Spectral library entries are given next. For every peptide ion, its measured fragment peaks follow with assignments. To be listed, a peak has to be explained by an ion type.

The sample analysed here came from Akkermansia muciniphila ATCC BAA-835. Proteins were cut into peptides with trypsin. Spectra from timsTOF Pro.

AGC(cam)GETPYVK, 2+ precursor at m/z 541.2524
mz:793.404; intensity:100; label:y7+
mz:953.438; intensity:63; label:y8+
mz:506.295; intensity:52; label:y4+
mz:607.341; intensity:40; label:y5+
mz:1081.493; intensity:26; label:precursor+
mz:736.383; intensity:18; label:y6+
mz:935.414; intensity:10; label:y8-H2O+
mz:409.249; intensity:9; label:y3+
mz:468.215; intensity:8; label:y8-H2O++
mz:775.398; intensity:8; label:y7-H2O+
mz:576.209; intensity:7; label:b6+
mz:347.102; intensity:7; label:internal C(cam)GE
mz:448.146; intensity:7; label:internal C(cam)GET
mz:360.191; intensity:5; label:y6-NH3++
mz:589.327; intensity:5; label:y5-H2O+
mz:289.093; intensity:4; label:b3+
mz:1010.460; intensity:4; label:y9+
mz:496.722; intensity:4; label:y9-H2O++
mz:261.101; intensity:3; label:a3+
mz:475.163; intensity:3; label:b5+
mz:548.213; intensity:3; label:a6+
How sure: 0.99